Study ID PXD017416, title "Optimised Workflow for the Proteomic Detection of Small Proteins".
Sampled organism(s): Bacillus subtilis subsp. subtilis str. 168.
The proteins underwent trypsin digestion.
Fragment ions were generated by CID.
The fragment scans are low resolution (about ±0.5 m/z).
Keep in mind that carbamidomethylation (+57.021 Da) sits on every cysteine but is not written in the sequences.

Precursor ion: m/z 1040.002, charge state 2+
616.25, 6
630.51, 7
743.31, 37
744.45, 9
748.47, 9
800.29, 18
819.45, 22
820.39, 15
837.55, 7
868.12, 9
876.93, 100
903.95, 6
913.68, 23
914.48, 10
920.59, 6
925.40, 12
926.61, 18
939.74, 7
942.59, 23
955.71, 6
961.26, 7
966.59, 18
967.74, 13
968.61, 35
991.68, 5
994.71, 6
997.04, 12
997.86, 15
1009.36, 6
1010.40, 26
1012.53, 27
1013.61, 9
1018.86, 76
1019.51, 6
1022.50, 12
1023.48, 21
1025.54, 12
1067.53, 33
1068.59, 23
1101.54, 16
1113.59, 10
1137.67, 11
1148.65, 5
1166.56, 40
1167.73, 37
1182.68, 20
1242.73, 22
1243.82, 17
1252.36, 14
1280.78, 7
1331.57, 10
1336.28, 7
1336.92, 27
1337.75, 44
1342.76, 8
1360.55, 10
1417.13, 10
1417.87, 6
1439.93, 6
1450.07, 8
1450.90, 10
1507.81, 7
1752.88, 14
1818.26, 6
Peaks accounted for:
  748.47 y7
  819.45 y8 +A
  966.59 y9 +F
  1067.53 y10 +T
  1166.56 y11 +V
  903.95 y18^2
  743.31 b7
  800.29 b8 +G
  1012.53 b10 +IV
  1113.59 b11 +T
  1331.57 b13 +FA
  616.25 y6-H2O
  1148.65 y11-H2O
  837.55 y17-H2O^2
  1242.73 b12-H2O
  744.45 b7 13C
  967.74 y9 13C
  1013.61 b10 13C
  1068.59 y10 13C
  1167.73 y11 13C
  1243.82 b12-H2O 13C
Match: (carb)-TQDGGQIGIVTFANSDGLDK (confidence 90%)
PTMs: carbamylation on the N-terminus
Formula: C87H139N25O34
Share of listed intensity explained: 35%
Bonds covered: 8 of 19
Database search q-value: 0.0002
From protein: Flagellar basal-body rod protein FlgG (flgG, P23446)
Stretches of unproven order: T1-Q2, D3-I7, N14-K20